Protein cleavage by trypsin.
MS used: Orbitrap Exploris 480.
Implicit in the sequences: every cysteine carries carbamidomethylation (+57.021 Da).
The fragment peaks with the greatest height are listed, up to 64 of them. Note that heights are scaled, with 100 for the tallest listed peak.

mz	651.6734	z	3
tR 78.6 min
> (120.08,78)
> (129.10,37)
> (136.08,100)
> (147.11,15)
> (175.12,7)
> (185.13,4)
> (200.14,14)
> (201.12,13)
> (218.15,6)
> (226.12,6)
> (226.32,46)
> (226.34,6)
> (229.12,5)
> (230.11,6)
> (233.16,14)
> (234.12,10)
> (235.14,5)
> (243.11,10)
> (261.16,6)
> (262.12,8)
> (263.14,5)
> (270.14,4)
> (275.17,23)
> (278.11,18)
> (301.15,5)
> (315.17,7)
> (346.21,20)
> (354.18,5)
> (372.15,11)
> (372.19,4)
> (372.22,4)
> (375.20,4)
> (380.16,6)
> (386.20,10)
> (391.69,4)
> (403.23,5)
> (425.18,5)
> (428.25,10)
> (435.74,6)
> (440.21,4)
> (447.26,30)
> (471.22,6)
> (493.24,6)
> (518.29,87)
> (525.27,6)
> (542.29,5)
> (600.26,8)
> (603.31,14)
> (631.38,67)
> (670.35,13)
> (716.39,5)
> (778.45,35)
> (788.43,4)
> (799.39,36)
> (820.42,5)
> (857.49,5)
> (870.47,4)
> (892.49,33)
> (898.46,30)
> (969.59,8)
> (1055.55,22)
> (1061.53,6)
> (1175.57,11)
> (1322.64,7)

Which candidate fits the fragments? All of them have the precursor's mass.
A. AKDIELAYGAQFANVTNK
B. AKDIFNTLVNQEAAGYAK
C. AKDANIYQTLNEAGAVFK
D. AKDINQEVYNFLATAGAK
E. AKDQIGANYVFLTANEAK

D: AKDINQEVYNFLATAGAK. Number of matched b and y ions: 6 for A, 5 for B, 5 for C, 20 for D and 4 for E.

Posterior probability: 99%
What each peak is:
| m/z | ion |
|---|---|
| 147.11 | y1 |
| 218.15 | y2 |
| 275.17 | y3 |
| 346.21 | y4 |
| 447.26 | y5 |
| 518.29 | y6 |
| 631.38 | y7 |
| 778.45 | y8 |
| 892.49 | y9 |
| 1055.55 | y10 |
| 200.14 | b2 |
| 315.17 | b3 |
| 428.25 | b4 |
| 542.29 | b5 |
| 670.35 | b6 |
| 799.39 | b7 |
| 898.46 | b8 |
| 1061.53 | b9 |
| 1175.57 | b10 |
| 1322.64 | b11 |
| 129.10 | y1-H2O |
| 201.12 | y2-NH3 |
| 525.27 | b5-NH3 |
| 263.14 | b5-NH3^2+ |
| 391.69 | b7-NH3^2+ |
| 870.47 | a8 |
| 185.13 | internal LA |
| 229.12 | internal DI |
| 230.11 | internal TAG |
| 233.16 | internal FL-CO |
| 234.12 | internal NF-CO |
| 243.11 | internal NQ |
| 261.16 | internal FL |
| 262.12 | internal NF |
| 278.11 | internal YN |
| 301.15 | internal ATAG |
| 372.15 | internal NQE |
| 375.20 | internal NFL |
| 425.18 | internal YNF |
| 471.22 | internal DINQ |
| 120.08 | imm. F |
| 136.08 | imm. Y |